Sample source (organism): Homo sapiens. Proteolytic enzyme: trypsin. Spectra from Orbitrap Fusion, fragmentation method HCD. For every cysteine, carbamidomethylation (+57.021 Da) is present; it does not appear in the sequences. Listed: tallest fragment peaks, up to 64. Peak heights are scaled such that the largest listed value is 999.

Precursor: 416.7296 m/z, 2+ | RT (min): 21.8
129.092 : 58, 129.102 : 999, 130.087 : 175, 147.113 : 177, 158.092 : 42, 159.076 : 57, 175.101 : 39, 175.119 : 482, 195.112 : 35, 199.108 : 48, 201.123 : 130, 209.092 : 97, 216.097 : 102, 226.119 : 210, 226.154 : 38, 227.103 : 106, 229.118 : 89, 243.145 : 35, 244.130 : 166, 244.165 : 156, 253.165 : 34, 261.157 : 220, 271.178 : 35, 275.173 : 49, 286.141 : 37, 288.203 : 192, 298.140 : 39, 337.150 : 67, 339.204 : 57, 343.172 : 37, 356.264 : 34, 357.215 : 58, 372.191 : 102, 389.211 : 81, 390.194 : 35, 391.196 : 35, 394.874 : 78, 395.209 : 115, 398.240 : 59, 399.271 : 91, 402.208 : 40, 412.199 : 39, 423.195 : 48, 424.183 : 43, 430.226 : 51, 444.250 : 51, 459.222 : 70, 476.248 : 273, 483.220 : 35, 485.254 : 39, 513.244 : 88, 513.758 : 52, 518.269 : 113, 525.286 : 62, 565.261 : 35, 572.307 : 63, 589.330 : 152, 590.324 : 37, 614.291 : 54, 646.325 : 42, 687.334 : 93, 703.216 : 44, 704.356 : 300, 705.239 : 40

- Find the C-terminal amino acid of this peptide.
  Lysine, K.

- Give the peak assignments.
  129.102 -> y1-18; 130.087 -> y1-17; 147.113 -> y1; 226.119 -> b2-18; 227.103 -> b2-17; 243.145 -> y2-18; 244.130 -> b2; 261.157 -> y2; 339.204 -> b3-18; 357.215 -> b3; 372.191 -> y3-17; 389.211 -> y3; 444.250 -> b4; 459.222 -> y4-17; 476.248 -> y4; 572.307 -> b5; 589.330 -> y5; 687.334 -> y6-17; 704.356 -> y6

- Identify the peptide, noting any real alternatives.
  KDISQNK
Match probability: 99%
Could also be: none close

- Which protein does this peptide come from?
  Heat shock 70 kDa protein 1-like (HSPA1L, P34931), residues 253 to 259 (shared; other genes: 1).

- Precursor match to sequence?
  Theoretical m/z = 416.7298, thus error = -0.5 ppm.

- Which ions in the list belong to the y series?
  y1, y2, y3, y4, y5 and y6.